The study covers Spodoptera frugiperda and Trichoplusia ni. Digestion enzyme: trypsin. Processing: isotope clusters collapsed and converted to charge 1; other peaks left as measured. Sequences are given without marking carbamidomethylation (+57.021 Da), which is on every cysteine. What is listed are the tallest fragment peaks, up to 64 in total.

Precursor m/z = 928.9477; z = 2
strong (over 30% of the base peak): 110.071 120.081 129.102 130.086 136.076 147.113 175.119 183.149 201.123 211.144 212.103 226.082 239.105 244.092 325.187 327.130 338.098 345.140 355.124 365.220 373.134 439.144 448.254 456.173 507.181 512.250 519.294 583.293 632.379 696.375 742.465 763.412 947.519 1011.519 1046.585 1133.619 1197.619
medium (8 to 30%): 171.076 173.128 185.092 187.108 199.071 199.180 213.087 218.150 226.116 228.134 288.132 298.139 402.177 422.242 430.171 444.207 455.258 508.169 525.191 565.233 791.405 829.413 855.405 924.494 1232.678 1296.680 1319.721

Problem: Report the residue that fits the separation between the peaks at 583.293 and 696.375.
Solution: With a residue mass of 113.084, leucine or isoleucine (L/I) matches the gap of 113.082.

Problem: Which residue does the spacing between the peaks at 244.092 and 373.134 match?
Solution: Gap 129.042: glutamate (E), residue mass 129.043.

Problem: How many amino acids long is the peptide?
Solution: It has 17 residues.

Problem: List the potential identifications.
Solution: ENETSVSVSEVLAM[Oxidation]FAK
P(correct): 99%
Also possible: none found

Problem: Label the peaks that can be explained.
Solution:
m/z 120.081: F immonium
m/z 129.102: y1-H2O
m/z 130.086: y1-NH3
m/z 147.113: y1
m/z 201.123: y2-NH3
m/z 218.150: y2
m/z 226.082: b2-H2O
m/z 244.092: b2
m/z 345.140: a3
m/z 355.124: b3-H2O
m/z 365.220: y3
m/z 373.134: b3
m/z 448.254: y4-CH4SO
m/z 456.173: b4-H2O
m/z 512.250: y4
m/z 519.294: y5-CH4SO
m/z 583.293: y5
m/z 632.379: y6-CH4SO
m/z 696.375: y6
m/z 924.494: y8
m/z 947.519: y9-CH4SO
m/z 1011.519: y9
m/z 1046.585: y10-CH4SO
m/z 1133.619: y11-CH4SO
m/z 1197.619: y11
m/z 1296.680: y12
m/z 1319.721: y13-CH4SO

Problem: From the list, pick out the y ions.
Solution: y1, y2, y3, y4, y5, y6, y8, y9, y11 and y12.

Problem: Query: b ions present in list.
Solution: b2 and b3.